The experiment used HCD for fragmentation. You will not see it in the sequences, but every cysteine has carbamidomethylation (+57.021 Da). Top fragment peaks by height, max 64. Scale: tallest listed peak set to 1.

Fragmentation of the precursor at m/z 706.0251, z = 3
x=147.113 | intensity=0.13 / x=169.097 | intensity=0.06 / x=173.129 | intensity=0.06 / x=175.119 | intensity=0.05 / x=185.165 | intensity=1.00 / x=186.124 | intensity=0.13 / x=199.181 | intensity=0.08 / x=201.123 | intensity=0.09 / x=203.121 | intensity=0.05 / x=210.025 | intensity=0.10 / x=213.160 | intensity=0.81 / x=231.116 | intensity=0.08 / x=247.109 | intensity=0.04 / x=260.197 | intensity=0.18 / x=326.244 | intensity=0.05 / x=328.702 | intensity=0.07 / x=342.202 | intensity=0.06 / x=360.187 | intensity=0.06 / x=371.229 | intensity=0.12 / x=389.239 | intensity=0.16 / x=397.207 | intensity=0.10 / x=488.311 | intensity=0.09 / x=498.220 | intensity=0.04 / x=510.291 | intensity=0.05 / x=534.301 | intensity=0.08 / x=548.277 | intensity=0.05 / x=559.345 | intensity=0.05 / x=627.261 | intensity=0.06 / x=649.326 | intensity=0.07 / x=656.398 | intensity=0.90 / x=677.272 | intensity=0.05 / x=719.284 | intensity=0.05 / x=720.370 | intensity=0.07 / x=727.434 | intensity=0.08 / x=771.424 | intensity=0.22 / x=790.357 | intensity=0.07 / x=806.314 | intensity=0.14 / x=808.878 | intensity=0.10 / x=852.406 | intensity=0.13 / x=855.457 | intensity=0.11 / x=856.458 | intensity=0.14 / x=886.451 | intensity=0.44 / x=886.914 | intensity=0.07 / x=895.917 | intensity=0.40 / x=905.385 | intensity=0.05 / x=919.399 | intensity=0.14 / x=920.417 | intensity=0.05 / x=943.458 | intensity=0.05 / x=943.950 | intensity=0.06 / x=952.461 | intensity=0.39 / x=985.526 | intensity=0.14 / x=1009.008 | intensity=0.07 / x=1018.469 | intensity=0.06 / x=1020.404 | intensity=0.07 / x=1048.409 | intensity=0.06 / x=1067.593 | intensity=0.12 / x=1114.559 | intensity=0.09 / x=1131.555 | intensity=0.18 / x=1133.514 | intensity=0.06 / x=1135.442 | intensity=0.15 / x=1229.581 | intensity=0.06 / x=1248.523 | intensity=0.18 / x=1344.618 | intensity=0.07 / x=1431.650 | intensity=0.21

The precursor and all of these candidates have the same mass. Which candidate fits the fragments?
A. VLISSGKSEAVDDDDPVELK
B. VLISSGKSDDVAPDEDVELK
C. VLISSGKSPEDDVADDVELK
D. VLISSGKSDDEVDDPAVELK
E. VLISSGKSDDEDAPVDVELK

Option: D; peptide: VLISSGKSDDEVDDPAVELK.

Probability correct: 0.99
Peak assignments:
147.113	y1
260.197	y2
389.239	y3
488.311	y4
559.345	y5
656.398	y6
328.702	y6(2+)
771.424	y7
886.451	y8
985.526	y9
1114.559	y10
1229.581	y11
1344.618	y12
1431.650	y13
808.878	y15(2+)
852.406	y16(2+)
895.917	y17(2+)
952.461	y18(2+)
1009.008	y19(2+)
213.160	b2
326.244	b3
1131.555	b11
371.229	y3-H2O
886.914	y17-H2O(2+)
943.458	y18-H2O(2+)
943.950	y18-NH3(2+)
185.165	a2
169.097	int. PA
173.129	int. IS-CO
186.124	int. GK
201.123	int. IS
342.202	int. VEL
360.187	int. SSGK
397.207	int. PAVE
510.291	int. PAVEL